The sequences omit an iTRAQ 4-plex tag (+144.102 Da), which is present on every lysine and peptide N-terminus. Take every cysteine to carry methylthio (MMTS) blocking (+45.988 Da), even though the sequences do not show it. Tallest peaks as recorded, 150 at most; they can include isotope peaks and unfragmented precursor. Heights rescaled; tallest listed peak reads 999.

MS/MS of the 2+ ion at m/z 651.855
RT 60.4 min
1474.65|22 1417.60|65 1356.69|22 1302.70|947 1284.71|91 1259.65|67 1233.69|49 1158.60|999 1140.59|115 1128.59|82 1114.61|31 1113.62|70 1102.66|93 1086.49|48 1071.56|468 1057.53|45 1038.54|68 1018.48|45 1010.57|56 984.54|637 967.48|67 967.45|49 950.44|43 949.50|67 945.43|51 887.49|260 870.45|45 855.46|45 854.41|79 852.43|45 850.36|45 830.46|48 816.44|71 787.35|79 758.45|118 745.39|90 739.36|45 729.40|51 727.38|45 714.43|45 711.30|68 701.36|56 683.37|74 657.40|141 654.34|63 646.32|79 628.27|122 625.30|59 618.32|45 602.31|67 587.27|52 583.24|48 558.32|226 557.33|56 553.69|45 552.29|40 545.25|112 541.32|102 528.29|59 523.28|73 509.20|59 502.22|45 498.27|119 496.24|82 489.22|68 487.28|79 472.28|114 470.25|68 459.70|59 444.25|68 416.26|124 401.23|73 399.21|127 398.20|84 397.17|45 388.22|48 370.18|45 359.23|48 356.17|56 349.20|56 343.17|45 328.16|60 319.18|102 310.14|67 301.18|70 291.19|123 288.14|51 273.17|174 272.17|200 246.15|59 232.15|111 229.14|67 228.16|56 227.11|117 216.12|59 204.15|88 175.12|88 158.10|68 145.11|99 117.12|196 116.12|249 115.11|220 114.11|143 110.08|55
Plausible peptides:
  SSPETVAAGLAR - 99%
Mods: only the fixed ones
Cleavages seen: 8 of 11
Source protein: Serine--tRNA ligase (serS, B5EMC5)
Protein positions: 9-20
Observed mass: 1301.695 Da
Peak labels: 416.26 y_4, 657.40 y_7, 758.45 y_8, 887.49 y_9, 444.25 y_9++, 984.54 y_10, 1071.56 y_11, 232.15 b_1, 319.18 b_2, 646.32 b_5, 745.39 b_6, 1128.59 b_11, 541.32 y_6-NH3, 727.38 b_6-H2O, 204.15 a_1, 618.32 a_5, 114.11 reporter ion, 115.11 reporter ion, 116.12 reporter ion, 117.12 reporter ion

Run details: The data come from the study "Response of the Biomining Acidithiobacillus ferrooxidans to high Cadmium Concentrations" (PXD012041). Sample species: Acidithiobacillus ferrooxidans ATCC 53993. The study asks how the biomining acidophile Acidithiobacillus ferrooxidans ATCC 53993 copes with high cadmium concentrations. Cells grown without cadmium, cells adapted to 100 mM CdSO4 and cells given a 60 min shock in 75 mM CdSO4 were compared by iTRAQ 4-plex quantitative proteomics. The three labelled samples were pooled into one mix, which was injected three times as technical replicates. Experimental condition: strain: ATCC 53993; material: cells; itraq mix: control (114), adapted to 100 mM CdSO4 (115), 60 min shock in 75 mM CdSO4 (116). The protein sample was treated with trypsin for digestion. The experiment used TripleTOF 5600 as its mass spectrometer.